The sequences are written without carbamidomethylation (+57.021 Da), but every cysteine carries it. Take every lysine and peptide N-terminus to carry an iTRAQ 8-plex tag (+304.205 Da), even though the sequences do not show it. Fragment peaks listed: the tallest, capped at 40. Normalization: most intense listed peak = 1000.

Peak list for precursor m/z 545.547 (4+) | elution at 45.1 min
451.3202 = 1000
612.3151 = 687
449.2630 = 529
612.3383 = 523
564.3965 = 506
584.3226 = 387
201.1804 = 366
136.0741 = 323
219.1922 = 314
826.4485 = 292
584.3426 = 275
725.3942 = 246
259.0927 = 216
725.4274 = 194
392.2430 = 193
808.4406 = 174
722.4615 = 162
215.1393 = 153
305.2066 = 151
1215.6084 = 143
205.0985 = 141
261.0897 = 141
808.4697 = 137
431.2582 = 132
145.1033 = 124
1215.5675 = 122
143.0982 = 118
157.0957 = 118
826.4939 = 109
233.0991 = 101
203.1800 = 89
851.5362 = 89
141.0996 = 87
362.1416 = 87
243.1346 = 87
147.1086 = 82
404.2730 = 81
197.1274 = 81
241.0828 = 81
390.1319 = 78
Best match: SGYITMEELESALK
Reliability: 0.99
Mods: only the fixed ones | Monoisotopic mass: 2178.1703 Da | Share of listed intensity explained: 58% | Bonds covered: 9 of 13 | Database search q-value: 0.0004 | Residues the ladder does not order: M6-E8, L9-E10, S11-A12
Assignments:
451.3202 = 1000 y1
612.3151 = 687 ?
449.2630 = 529 b2
612.3383 = 523 b3
564.3965 = 506 y2
584.3226 = 387 ?
201.1804 = 366 ?
136.0741 = 323 immonium Y
219.1922 = 314 ?
826.4485 = 292 b5
584.3426 = 275 a3
725.3942 = 246 ?
259.0927 = 216 int EE
725.4274 = 194 b4
392.2430 = 193 b1
808.4406 = 174 b5-H2O
722.4615 = 162 y4
215.1393 = 153 int IT
305.2066 = 151 ?
1215.6084 = 143 ?
205.0985 = 141 ?
261.0897 = 141 int ME
808.4697 = 137 ?
431.2582 = 132 b2-H2O
145.1033 = 124 ?
1215.5675 = 122 b8
143.0982 = 118 ?
157.0957 = 118 ?
826.4939 = 109 ?
233.0991 = 101 ?
203.1800 = 89 ?
851.5362 = 89 ?
141.0996 = 87 ?
362.1416 = 87 ?
243.1346 = 87 int EL
147.1086 = 82 ?
404.2730 = 81 ?
197.1274 = 81 int IT-H2O
241.0828 = 81 ?
390.1319 = 78 int MEE

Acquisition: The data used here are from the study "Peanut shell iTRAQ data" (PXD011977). Species sampled: Arachis hypogaea. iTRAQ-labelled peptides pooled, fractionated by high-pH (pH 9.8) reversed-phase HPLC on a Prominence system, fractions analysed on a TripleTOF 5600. Experimental condition: run type: fraction series; material: shell; extract: high-pH reversed-phase peptide fraction; itraq channels: mixed treatment conditions. Cleaved with trypsin. Data were collected on TripleTOF 5600.